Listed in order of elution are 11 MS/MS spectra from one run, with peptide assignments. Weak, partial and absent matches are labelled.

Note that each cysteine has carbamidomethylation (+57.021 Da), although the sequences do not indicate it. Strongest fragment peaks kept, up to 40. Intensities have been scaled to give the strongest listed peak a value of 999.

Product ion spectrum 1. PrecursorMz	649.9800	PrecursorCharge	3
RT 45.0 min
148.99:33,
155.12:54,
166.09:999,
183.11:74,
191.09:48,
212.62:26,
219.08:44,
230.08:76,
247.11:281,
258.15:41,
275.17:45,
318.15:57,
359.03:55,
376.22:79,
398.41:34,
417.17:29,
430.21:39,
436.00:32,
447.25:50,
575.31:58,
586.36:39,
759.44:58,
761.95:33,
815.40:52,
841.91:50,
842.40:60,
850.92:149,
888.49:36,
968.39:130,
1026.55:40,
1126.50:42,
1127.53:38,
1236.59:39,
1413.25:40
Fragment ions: b2+ at 247.11; y17++ at 850.92; y3+ at 376.22; b2-CH4SO+ at 183.11; y17-NH3++ at 842.40; y7+ at 759.44; y5+ at 575.31; b3+ at 318.15; y16++ at 815.40; y17-H2O++ at 841.91; y4+ at 447.25; y2+ at 275.17; y2-NH3+ at 258.15; y8+ at 888.49
Suggested sequence: VM(+15.99)AGTGSNSTHEAIQATQK isolated at M+1, probability 0.90
PTMs: oxidation on M2 | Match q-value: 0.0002 | Precursor neutral mass: 1946.918 Da (M+1 peak) | Order not shown by the fragments: V1-M2, G4-H11, A13-I14, Q18-K19

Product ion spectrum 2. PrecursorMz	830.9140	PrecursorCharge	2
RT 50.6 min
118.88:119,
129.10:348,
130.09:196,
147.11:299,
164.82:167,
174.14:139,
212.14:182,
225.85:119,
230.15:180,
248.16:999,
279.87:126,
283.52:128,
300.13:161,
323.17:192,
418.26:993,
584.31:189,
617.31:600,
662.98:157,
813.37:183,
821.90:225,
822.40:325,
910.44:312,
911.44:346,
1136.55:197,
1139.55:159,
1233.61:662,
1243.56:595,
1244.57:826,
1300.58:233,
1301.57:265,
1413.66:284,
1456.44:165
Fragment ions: y2+ at 248.16; y4+ at 418.26; b11+ isotope at 1244.57; b11+ at 1243.56; y1-H2O+ at 129.10; prec-NH3++ at 822.40; y1+ at 147.11; b13+ at 1413.66; b12+ isotope at 1301.57; b12+ at 1300.58; prec-H2O++ at 821.90; y1-NH3+ at 130.09; b5+ at 584.31; y2-H2O+ at 230.15
Suggested sequence: RGQIEGQETD(+14.02)DGLTK, probability 0.15; alternatively RGQIEGQETDD(+14.02)GLTK, probability 0.15; alternatively RGQIEGQE(+14.02)TDDGLTK, probability 0.05
Positional isomers that this scan does not fully resolve.
Precursor neutral mass: 1659.813 Da

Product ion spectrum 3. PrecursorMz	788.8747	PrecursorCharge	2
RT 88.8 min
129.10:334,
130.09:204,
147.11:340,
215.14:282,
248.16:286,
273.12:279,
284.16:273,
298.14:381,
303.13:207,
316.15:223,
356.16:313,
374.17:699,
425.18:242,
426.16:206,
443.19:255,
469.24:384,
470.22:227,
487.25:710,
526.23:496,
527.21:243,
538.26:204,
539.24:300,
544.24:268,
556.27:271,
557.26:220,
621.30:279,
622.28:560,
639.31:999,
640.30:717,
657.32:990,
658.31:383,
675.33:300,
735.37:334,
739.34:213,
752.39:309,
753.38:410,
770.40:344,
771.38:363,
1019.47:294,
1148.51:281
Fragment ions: b3-H2O+ at 298.14; y1+ at 147.11; y1-H2O+ at 129.10; y2+ at 248.16; y10+ at 1148.51; b3+ at 316.15; y13++ at 739.34; y1-NH3+ at 130.09
Suggested sequence: VSELEANQFSTTTK + a sodium ion in place of a proton (+21.982 Da) (site open), probability 0.40
Precursor neutral mass: 1575.735 Da

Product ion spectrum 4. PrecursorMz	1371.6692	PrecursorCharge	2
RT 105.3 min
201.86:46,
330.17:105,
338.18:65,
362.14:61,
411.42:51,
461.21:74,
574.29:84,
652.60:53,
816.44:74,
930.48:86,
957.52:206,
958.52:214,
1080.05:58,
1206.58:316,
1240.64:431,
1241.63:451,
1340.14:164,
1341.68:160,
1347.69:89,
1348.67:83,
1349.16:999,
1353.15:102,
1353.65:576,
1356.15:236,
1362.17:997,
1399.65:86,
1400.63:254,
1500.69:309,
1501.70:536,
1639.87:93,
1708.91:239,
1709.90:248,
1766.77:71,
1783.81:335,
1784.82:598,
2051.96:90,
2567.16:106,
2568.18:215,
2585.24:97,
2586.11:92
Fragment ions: prec-NH3++ at 1362.17; y19+ isotope at 1784.82; y16+ isotope at 1501.70; b11+ at 1240.64; y19+ at 1783.81; y16+ at 1500.69; b8+ isotope at 958.52; b8+ at 957.52; b12+ at 1341.68; b3+ at 330.17; y15+ at 1399.65; b5+ at 574.29; b4+ at 461.21; y19-NH3+ at 1766.77; y2+ at 338.18; TEM internal at 362.14
Suggested sequence: VTEMIVQRPGETPSLGGGSSSGTSSYR isolated at M+2, probability 0.90
PTMs: none | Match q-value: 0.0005 | Precursor neutral mass: 2741.324 Da (M+2 peak) | Order not shown by the fragments: V1-E3, V6-R8, P9-E11, P13-S25, Y26-R27

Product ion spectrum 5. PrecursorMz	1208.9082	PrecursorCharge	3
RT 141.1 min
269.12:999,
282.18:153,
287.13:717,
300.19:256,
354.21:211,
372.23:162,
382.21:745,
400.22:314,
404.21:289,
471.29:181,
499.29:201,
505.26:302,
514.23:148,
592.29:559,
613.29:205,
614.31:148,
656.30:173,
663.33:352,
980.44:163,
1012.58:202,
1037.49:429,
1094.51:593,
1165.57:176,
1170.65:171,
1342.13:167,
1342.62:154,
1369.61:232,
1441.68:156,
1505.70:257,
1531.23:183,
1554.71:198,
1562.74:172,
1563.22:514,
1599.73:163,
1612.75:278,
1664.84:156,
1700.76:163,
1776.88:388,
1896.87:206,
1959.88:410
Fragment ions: GPN internal at 269.12; y11+ at 1094.51; y6+ at 592.29; y10+ at 1037.49; b17+ at 1776.88; y7+ at 663.33; y5+ at 505.26; y4+ at 404.21; SLV internal at 300.19; b6-NH3+ at 613.29; y29++ at 1554.71; b25++ at 1342.13; SLV-H2O internal at 282.18
Suggested sequence: SQSLVDGAAQAVYNKFPYTTQMQGPNYASTAEGK isolated at M+2, probability 0.70; alternatively SQ(+0.98)SLVDGAAQAVYNKFPYTTQMQGPNYASTAEGK isolated at M+1, probability 0.10
A deamidated peptide is hard to tell from a heavier isotope of the unmodified one.
Precursor neutral mass: 3623.703 Da (M+2 peak)

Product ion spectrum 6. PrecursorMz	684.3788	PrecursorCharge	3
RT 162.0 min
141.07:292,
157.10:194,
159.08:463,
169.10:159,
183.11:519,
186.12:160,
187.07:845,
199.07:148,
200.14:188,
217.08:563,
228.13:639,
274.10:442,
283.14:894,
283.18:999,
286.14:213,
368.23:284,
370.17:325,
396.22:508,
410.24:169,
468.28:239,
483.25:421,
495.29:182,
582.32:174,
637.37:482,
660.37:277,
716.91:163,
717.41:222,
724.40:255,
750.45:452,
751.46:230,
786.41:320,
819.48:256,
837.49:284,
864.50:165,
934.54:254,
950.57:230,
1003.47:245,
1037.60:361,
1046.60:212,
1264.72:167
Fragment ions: PGK internal at 283.18; PAN internal at 283.14; b3+ at 228.13; y2-H2O+ at 217.08; PANI internal at 396.22; y3-H2O+ at 274.10; SPAN internal at 370.17; PGTVL internal at 468.28; b16++ isotope at 717.41; VGQ(+0.98) internal at 286.14; b12-H2O+ at 1046.60; a3+ at 200.14; PANIV internal at 495.29; b14+ at 1264.72; b10+ at 864.50; b16++ at 716.91
Suggested sequence: GAVPGKPGTVLSISPANIVGQ(+0.98)S isolated at M+1, probability 0.35; alternatively GAVPGKPGTVLSISPAN(+0.98)IVGQS isolated at M+1, probability 0.25
Precursor neutral mass: 2050.115 Da (M+1 peak)

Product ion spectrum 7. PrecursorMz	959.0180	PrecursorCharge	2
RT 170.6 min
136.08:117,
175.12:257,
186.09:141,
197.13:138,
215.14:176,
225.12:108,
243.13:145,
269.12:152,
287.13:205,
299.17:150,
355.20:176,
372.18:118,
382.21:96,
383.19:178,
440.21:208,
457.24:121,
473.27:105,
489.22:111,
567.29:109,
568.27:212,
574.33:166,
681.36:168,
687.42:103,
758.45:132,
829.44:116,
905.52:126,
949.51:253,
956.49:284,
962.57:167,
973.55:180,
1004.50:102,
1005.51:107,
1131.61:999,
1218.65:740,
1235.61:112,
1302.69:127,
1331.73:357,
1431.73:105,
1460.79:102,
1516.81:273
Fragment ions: y10+ at 1131.61; y11+ at 1218.65; y12+ at 1331.73; y14+ at 1516.81; y1+ at 175.12; prec-H2O++ at 949.51; b6-NH3+ at 568.27; b5-NH3+ at 440.21; b3+ at 287.13; b4-NH3+ at 383.19; TL internal at 215.14; b7-NH3+ at 681.36; y5+ at 574.33; b3-H2O+ at 269.12; LGQ internal at 299.17; b2+ at 186.09; TL-H2O internal at 197.13; y7+ at 758.45; y8+ at 905.52; b5+ at 457.24; b6-H2O+ at 567.29; y6+ at 687.42; b4-H2O+ at 382.21
Suggested sequence: QGTLGQLSPEFALTGQLR isolated at M+1, probability 0.99
PTMs: none | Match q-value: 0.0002 | Precursor neutral mass: 1916.021 Da (M+1 peak) | Order not shown by the fragments: Q1-G2, P9-E10, T14-L17

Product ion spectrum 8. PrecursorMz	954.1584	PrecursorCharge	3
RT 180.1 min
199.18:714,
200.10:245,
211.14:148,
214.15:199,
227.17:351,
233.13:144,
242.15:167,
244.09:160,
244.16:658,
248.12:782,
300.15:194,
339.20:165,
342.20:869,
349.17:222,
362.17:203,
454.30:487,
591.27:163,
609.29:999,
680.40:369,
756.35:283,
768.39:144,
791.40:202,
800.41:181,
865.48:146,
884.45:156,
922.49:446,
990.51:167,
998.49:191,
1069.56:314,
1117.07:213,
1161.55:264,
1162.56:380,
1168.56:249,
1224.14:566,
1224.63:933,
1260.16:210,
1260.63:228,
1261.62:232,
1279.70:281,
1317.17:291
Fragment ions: y23++ at 1224.63; b3+ at 342.20; a2+ at 199.18; y2+ at 244.16; y4+ at 454.30; y10+ at 922.49; y6+ at 680.40; b2+ at 227.17; y11+ at 1069.56; y13+ at 1279.70; y24++ at 1260.16; b14++ at 791.40; LDA internal at 300.15; b18++ at 998.49; y19++ at 990.51; PI internal at 211.14; y9+ at 865.48
Suggested sequence: ILDAPIQ(+0.98)ELNSDRDPLFGGGAPEPLPK, probability 0.50; alternatively ILDAPIQELNSDRDPLFGGGAPEPLPK isolated at M+1, probability 0.25; alternatively ILDAPIQELN(+0.98)SDRDPLFGGGAPEPLPK, probability 0.10
Precursor neutral mass: 2859.453 Da

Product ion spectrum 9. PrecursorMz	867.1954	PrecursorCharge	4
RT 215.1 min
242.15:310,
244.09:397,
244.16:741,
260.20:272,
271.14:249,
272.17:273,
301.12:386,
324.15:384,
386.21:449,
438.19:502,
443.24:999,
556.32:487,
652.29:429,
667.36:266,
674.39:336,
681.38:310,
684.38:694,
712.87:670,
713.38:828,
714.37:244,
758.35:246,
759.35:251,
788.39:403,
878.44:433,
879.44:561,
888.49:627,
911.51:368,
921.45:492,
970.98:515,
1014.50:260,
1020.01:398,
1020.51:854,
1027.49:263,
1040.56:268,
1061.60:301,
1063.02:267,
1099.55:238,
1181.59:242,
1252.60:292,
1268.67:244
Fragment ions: b19++ isotope at 1020.51; y13++ isotope at 713.38; y2+ at 244.16; y13++ at 712.87; y8+ at 888.49; b19++ at 1020.01; y6+ at 674.39; b22++ at 1181.59
Suggested sequence: EGDVLAFAHGFNIHFGQVVPPENVDVVM(+15.99)IAPK isolated at M+3, probability 0.40; alternatively EGDVLAFAHGFN(+0.98)IHFGQVVPPENVDVVM(+15.99)IAPK isolated at M+2, probability 0.15
A deamidated peptide is hard to tell from a heavier isotope of the unmodified one.
Precursor neutral mass: 3464.752 Da (M+3 peak)

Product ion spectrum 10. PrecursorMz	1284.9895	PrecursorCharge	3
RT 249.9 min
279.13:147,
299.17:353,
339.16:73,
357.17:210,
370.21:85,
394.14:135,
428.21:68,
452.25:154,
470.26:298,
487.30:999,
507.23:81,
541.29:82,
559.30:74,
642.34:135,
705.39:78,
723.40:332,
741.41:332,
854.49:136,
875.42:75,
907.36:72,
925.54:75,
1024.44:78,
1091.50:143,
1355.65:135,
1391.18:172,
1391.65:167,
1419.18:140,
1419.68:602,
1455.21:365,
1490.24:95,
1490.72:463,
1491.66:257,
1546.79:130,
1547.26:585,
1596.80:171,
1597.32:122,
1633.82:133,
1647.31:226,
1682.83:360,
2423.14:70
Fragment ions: y4+ at 487.30; y26++ at 1419.68; y29++ at 1547.26; y28++ at 1490.72; y27++ at 1455.21; y32++ at 1682.83; b8-H2O+ at 741.41; b5-H2O+ at 470.26; y31++ at 1647.31; b4-H2O+ at 357.17; y25++ at 1391.18; y30++ at 1596.80; y9+ at 1091.50; b9-H2O+ at 854.49; b7-H2O+ at 642.34; y24++ at 1355.65; y14+ at 1633.82; b6-H2O+ at 541.29; y7+ at 875.42; b10-H2O+ at 925.54; b6+ at 559.30; DPSK internal at 428.21
Suggested sequence: ATTTIATVLAAGAEAVQ(+0.98)AFSDIDKLMAVSESWDPSKR isolated at M+1, probability 0.90
PTMs: deamidation on Q17 | Precursor neutral mass: 3851.947 Da (M+1 peak) | Order not shown by the fragments: A1-I5, E14-D23, K24-V28, S29-E30, S31-D33, P34-R37

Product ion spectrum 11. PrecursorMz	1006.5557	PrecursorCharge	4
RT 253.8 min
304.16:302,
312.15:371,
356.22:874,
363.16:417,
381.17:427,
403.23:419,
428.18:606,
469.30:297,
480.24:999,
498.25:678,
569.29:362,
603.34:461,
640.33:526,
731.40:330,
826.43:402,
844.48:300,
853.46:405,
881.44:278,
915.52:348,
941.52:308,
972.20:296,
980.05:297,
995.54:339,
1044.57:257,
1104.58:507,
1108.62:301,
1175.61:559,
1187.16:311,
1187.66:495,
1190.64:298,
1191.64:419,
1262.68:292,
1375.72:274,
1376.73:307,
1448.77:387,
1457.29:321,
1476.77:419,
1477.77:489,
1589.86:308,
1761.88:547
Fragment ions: b3+ at 356.22; PASEL internal at 498.25; PTND internal at 428.18; y10+ at 1175.61; y9+ at 1104.58; b12-H2O+ at 1187.66; y13+ isotope at 1477.77; y13+ at 1476.77; b8+ at 853.46; y27-NH3++ at 1448.77; PASELA internal at 569.29; y28+++ at 995.54; y27++ at 1457.29; y22++ at 1187.16; y8+ at 941.52; y14+ at 1589.86; y12+ isotope at 1376.73; b11+ at 1108.62; b4+ at 469.30; y12+ at 1375.72
Suggested sequence: LIELPASELAAPTNDINTTVALALLTSLAYFYAGISKR isolated at M+2, probability 0.85
PTMs: none | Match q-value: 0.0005 | Precursor neutral mass: 4022.194 Da (M+2 peak) | Order not shown by the fragments: L1-E3, P5-E8, L9-A10, P12-I16, N17-L24, S27-L28, F31-R38

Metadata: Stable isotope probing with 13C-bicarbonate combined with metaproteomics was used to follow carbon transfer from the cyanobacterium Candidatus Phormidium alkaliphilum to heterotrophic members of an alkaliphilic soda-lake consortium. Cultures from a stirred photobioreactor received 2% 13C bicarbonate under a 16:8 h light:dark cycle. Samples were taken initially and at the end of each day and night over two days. Experimental condition: organism: cyanobacterial consortium (Candidatus Phormidium alkaliphilum with heterotrophic bacteria); material: cell pellet; treatment: 13C-bicarbonate (2% 13C); setting: stirred photobioreactor, 16:8 h light:dark. Digestion was done with trypsin. Instrument: Q Exactive, HCD.